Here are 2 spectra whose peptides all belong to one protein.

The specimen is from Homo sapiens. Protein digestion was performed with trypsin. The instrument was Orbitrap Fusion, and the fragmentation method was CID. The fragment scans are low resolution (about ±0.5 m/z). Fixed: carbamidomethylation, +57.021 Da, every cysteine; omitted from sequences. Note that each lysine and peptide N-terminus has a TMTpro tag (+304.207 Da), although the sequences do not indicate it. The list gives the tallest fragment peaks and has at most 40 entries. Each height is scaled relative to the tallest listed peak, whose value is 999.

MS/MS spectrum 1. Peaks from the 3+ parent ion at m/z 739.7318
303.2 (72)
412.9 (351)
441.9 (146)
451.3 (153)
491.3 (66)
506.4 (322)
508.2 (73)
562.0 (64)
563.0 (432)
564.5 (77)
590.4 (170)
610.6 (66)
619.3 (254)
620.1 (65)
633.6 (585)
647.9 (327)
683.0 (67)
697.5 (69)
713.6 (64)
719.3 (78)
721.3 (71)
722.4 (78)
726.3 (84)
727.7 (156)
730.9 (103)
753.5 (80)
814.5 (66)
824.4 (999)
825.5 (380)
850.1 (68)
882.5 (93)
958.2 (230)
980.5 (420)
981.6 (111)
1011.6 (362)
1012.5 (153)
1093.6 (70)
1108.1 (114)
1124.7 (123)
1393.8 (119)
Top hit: LATYEEILGVPHASEQR [secure]
Assignments:
303.2 (72) "y2+"
412.9 (351) "y7++"
441.9 (146) "b5++"
451.3 (153) "n/a"
491.3 (66) "n/a"
506.4 (322) "b6++"
508.2 (73) "n/a"
562.0 (64) "n/a"
563.0 (432) "b7++"
564.5 (77) "n/a"
590.4 (170) "y5+"
610.6 (66) "b8-H2O++"
619.3 (254) "b8++"
620.1 (65) "n/a"
633.6 (585) "n/a"
647.9 (327) "b9++"
683.0 (67) "n/a"
697.5 (69) "b10++"
713.6 (64) "n/a"
719.3 (78) "n/a"
721.3 (71) "n/a"
722.4 (78) "n/a"
726.3 (84) "n/a"
727.7 (156) "n/a"
730.9 (103) "n/a"
753.5 (80) "b4+"
814.5 (66) "n/a"
824.4 (999) "y7+"
825.5 (380) "y7+ iso1"
850.1 (68) "b13++"
882.5 (93) "b5+"
958.2 (230) "b15++"
980.5 (420) "y9+"
981.6 (111) "y9+ iso1"
1011.6 (362) "b6+"
1012.5 (153) "b6+ iso1"
1093.6 (70) "y10+"
1108.1 (114) "n/a"
1124.7 (123) "b7+"
1393.8 (119) "b10+"

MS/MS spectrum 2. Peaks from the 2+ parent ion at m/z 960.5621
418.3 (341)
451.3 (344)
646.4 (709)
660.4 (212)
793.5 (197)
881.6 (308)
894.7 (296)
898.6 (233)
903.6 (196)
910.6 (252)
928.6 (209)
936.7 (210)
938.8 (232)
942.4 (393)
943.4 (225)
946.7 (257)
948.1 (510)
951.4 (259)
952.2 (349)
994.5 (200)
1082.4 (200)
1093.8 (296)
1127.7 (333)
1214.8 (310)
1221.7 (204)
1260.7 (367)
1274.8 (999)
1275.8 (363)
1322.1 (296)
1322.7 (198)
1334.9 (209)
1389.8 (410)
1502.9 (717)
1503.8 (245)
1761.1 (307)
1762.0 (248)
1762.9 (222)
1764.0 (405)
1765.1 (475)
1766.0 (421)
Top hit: LLDFTQAQILQGLR [secure]
Assignments:
418.3 (341) "b1+"
451.3 (344) "n/a"
646.4 (709) "b3+"
660.4 (212) "n/a"
793.5 (197) "b4+"
881.6 (308) "y8-NH3+"
894.7 (296) "b5+"
898.6 (233) "y8+"
903.6 (196) "n/a"
910.6 (252) "n/a"
928.6 (209) "n/a"
936.7 (210) "n/a"
938.8 (232) "n/a"
942.4 (393) "n/a"
943.4 (225) "n/a"
946.7 (257) "n/a"
948.1 (510) "n/a"
951.4 (259) "p-H2O++"
952.2 (349) "n/a"
994.5 (200) "n/a"
1082.4 (200) "n/a"
1093.8 (296) "b7+"
1127.7 (333) "y10+"
1214.8 (310) "n/a"
1221.7 (204) "b8+"
1260.7 (367) "n/a"
1274.8 (999) "y11+"
1275.8 (363) "y11+ iso1"
1322.1 (296) "n/a"
1322.7 (198) "n/a"
1334.9 (209) "b9+"
1389.8 (410) "y12+"
1502.9 (717) "y13+"
1503.8 (245) "y13+ iso1"
1761.1 (307) "n/a"
1762.0 (248) "n/a"
1762.9 (222) "n/a"
1764.0 (405) "n/a"
1765.1 (475) "n/a"
1766.0 (421) "n/a"

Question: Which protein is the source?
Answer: NBAS subunit of NRZ tethering complex (NBAS, A2RRP1).